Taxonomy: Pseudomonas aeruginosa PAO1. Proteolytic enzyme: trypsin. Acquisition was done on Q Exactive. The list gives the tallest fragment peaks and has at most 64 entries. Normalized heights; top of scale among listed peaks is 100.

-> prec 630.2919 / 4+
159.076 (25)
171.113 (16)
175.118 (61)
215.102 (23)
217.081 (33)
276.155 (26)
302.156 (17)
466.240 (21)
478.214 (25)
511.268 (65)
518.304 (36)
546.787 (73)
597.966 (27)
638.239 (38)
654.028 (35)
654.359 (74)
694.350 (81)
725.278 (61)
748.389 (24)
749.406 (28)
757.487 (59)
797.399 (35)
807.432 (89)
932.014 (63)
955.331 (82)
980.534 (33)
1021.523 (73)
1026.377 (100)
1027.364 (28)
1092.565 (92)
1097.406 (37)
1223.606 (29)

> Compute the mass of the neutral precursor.
2517.138 Da; that is (m/z − 1.00728) times 4.

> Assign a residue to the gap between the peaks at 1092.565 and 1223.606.
A residue mass of 131.040, that of methionine (M), matches the observed gap of 131.041.

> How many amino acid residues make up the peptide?
Its length is 24 residues.

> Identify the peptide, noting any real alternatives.
LASHGLDLVDAMVVAADDSC[Carbamidomethyl]SDEK, probability 99%

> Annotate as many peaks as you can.
1026.377 is y9, 1092.565 is b11, 807.432 is b8, 955.331 is y8, 694.350 is b7, 546.787 is b11(2+), 1021.523 is b10, 511.268 is b10(2+), 725.278 is y6, 638.239 is y5, 1097.406 is y10, 1223.606 is b12, 276.155 is y2, 159.076 is AS internal, 478.214 is y4, 215.102 is VD internal, 466.240 is b5, 171.113 is GL internal

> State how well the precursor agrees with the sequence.
The theoretical m/z is 630.2914, which gives an error of +0.9 ppm.

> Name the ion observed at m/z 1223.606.
Ion: b12. m/z: 1223.606. Corresponds to the first 12 residues (LASHGLDLVDAM), charge 1+.

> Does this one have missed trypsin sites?
No, none.

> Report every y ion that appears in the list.
y2, y4, y5, y6, y8, y9 and y10.